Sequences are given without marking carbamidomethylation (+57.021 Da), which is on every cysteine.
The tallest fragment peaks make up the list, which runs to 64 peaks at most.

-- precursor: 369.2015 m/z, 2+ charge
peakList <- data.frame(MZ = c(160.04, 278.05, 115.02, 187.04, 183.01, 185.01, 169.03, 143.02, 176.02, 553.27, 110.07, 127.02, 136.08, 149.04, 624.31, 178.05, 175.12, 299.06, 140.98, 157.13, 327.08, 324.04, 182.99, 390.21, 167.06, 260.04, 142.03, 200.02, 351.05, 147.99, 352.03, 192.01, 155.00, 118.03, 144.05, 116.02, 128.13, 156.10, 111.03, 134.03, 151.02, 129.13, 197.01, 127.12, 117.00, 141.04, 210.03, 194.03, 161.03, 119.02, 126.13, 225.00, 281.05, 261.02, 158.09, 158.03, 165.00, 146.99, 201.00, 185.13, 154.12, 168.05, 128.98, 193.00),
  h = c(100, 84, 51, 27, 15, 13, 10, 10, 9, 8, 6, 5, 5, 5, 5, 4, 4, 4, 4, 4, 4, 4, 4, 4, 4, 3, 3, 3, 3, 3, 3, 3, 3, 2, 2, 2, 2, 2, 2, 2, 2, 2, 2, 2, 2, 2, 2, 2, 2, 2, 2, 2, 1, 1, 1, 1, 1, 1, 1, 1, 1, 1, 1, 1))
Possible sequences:
1) LAYGTGR - 0.90
Calculated mass: 736.3868 Da
Mass error: +2.2 ppm
Backbone bonds with an ion: 4 of 6
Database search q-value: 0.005
From protein: Protein DDI1 homolog 2 (Ddi2, A2ADY9)
Species: Mus musculus
Precursor neutral mass: 736.388 Da
Residues whose order the peaks leave open: G4-G6
Peak annotations: 175.12 y1, 390.21 y4, 553.27 y5, 624.31 y6, 185.13 b2, 158.09 y1-NH3, 157.13 a2, 136.08 Imm-Y

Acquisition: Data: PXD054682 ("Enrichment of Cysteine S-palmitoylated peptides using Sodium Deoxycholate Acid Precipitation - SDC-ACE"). The study covers Acyrthosiphon pisum and Mus musculus. The study introduces SDC-ACE, an enrichment method for S-palmitoylated peptides based on their co-precipitation with sodium deoxycholate under acidic conditions. It is applied to mouse brain, to six mouse tissues compared by TMTpro labelling, and to brains of diabetic db/db mice versus wild type. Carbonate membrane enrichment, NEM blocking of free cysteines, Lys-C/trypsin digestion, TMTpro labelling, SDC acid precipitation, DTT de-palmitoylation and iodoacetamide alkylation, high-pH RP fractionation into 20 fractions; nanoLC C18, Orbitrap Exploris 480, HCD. Proteolysis: trypsin. Fragmentation = HCD.